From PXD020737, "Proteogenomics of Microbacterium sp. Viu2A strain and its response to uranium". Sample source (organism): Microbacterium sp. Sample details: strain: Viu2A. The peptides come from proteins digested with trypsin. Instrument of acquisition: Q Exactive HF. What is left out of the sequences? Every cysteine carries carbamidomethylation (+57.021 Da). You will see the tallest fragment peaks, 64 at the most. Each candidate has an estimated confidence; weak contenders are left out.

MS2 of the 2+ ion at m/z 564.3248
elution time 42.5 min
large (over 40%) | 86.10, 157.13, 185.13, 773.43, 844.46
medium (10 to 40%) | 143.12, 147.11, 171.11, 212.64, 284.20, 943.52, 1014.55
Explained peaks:
| m/z | ion |
|---|---|
| 147.11 | y1 |
| 773.43 | y7 |
| 844.46 | y8 |
| 943.52 | y9 |
| 1014.55 | y10 |
| 185.13 | b2 |
| 284.20 | b3 |
| 157.13 | a2 |
| 143.12 | int. AV-CO |
| 171.11 | int. AV |
| 86.10 | imm. L/I |
Rank 1: IAVADGQQVVK - 99%
Modified residues: none
Formula: C49H86N14O16
Precursor mass error: +0.4 ppm
Intensity explained: 98%
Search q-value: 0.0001
Measured neutral mass: 1126.635 Da
Residues the ladder does not order: D5-V10